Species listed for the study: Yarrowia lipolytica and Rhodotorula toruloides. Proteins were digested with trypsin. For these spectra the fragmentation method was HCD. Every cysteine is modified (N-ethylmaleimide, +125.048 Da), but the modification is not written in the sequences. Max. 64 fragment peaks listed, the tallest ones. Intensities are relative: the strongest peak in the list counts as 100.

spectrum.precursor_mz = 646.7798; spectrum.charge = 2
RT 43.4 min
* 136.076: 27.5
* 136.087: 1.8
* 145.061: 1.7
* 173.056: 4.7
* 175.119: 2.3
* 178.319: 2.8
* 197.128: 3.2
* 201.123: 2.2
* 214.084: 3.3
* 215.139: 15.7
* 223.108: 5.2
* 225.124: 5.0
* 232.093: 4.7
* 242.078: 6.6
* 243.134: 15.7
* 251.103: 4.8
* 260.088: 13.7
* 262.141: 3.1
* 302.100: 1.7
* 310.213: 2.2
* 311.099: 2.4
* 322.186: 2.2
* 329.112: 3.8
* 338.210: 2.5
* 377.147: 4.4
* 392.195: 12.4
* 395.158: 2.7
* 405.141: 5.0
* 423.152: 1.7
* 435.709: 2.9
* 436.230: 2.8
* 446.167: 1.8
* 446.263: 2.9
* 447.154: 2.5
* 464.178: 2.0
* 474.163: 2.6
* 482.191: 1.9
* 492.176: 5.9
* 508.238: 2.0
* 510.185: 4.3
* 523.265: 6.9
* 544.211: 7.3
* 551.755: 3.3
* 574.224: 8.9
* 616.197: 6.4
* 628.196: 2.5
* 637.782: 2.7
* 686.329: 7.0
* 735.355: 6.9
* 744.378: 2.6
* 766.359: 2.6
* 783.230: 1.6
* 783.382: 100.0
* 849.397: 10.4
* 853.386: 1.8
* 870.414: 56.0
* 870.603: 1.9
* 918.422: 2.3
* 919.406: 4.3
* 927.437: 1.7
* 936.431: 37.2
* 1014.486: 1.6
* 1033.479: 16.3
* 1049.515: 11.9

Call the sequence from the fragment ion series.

The precursor at m/z 646.7798 with charge 2+ has a neutral mass of 1291.545 Da.

y-ion series, C-terminus onward, starting at 19.018 (water plus a proton):
y1 175.119: +156.101 = R
y2 322.186: +147.067 = F
y3 436.230: +114.044 = N
y4 523.265: +87.035 = S
y5 686.329: +163.064 = Y
y6 783.382: +97.053 = P
y7 870.414: +87.032 = S
y8 1033.479: +163.065 = Y
Delta mass, final y ion to intact peptide (MH+): 259.07 = an open gap

b ions read from the N-terminal end; the starting point is a proton (1.007):
b2 173.056: +172.049 = a gap, perhaps D + G
b3 260.088: +87.032 = S
b4 423.152: +163.064 = Y
b5 510.185: +87.033 = S

Putting the steps together: (172.049 Da)SYSPYSNFR. This is not a full sequence.

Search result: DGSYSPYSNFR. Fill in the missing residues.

- DG: calculated 172.048, observed 172.049
The whole peptide comes to 1291.547 Da, against 1291.545 measured.

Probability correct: 99%
Assignments:
imm. Y: 136.076
a2: 145.061
b2: 173.056
y1: 175.119
SY-28 internal: 223.108
a3: 232.093
b3-18: 242.078
SY internal: 251.103
b3: 260.088
y2: 322.186
y6^2: 392.195
a4: 395.158
b4-18: 405.141
b4: 423.152
y7^2: 435.709
y3: 436.230
a5: 482.191
b5-18: 492.176
y8-18^2: 508.238
b5: 510.185
y4: 523.265
y9-18^2: 551.755
parent-18^2: 637.782
y5: 686.329
y6-17: 766.359
y6: 783.382
y7-17: 853.386
y7: 870.414
y8: 1033.479